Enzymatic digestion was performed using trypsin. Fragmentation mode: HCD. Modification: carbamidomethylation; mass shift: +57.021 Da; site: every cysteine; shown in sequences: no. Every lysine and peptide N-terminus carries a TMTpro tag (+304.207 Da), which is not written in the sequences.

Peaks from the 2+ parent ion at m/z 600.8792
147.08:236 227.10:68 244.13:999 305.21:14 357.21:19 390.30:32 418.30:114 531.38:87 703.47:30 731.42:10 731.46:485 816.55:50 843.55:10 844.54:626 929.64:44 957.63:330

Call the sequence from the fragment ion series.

Precursor: m/z 600.8792; charge: 2+; neutral mass: 1199.744 Da.

y ladder, starting at 19.018 for water plus a proton, read from the C-terminus:
y1 147.08: +128.06 = Q
y2 244.13: +97.05 = P
y3 357.21: +113.08 = L/I
The whole peptide (MH+) lies 843.54 above the last y ion, matching an open gap

b fragments, read from the N-terminus, starting with one proton (1.007):
b1 418.30: +417.29 = L/I with the terminal +304.21
b2 531.38: +113.08 = L/I
b4 731.46: +200.08 = possibly A + E (order not shown)
b5 844.54: +113.08 = L/I
b6 957.63: +113.09 = L/I
Gap between the last b ion and the whole peptide (MH+, less water): 225.11 = possibly P + Q (order not shown)

So far the sequence reads LL(200.08 Da)LLPQ, with masses in place of the unread parts. Read L as L or I.

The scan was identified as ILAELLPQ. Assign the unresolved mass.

- AE: calculated 200.080, observed 200.08
Calculated mass 1199.745 Da; observed 1199.744 Da.

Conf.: 99%
Peaks accounted for: [(244.13, "y2"), (844.54, "b5"), (731.46, "b4"), (957.63, "b6"), (147.08, "y1"), (418.30, "b1"), (531.38, "b2"), (227.10, "y2-17"), (816.55, "a5"), (929.64, "a6"), (390.30, "a1"), (703.47, "a4"), (357.21, "y3"), (305.21, "whole tag")]